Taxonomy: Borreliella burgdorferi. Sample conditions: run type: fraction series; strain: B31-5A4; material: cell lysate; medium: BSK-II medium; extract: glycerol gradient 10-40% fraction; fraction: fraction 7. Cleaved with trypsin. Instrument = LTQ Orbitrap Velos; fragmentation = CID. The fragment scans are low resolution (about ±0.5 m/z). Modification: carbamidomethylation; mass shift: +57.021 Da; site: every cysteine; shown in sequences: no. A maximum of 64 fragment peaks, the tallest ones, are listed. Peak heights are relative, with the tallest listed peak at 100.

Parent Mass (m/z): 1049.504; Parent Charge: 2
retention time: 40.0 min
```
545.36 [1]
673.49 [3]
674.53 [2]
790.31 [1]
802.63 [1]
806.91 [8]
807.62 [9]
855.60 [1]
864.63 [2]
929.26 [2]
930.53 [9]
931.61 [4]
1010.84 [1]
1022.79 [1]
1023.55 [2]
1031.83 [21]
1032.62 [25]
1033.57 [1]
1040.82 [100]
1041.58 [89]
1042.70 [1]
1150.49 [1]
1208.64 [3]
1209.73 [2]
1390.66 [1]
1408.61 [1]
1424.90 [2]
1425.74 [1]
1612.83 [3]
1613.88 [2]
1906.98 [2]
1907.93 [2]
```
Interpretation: QIEDSTSEYDKEKLQER, probability 0.99
PTMs: none
Formula: C87H140N24O36
Theoretical neutral mass: 2096.9862 Da
Bonds covered: 4 of 16
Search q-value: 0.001
Protein match: Chaperonin GroEL (groEL, P0C923)
Residues: 350-366
Taxon: Borreliella burgdorferi
Residues the ladder does not order: Q1-D4, S5-E8, Y9-D10, K11-E12, K13-R17
Fragment annotation: prec-H2O^2 1040.82; y7 930.53; y13^2 806.91; y7 13C 931.61; y5 673.49; y9 1208.64; y13 1612.83; y13 13C 1613.88; y9 13C 1209.73; b10-H2O 1150.49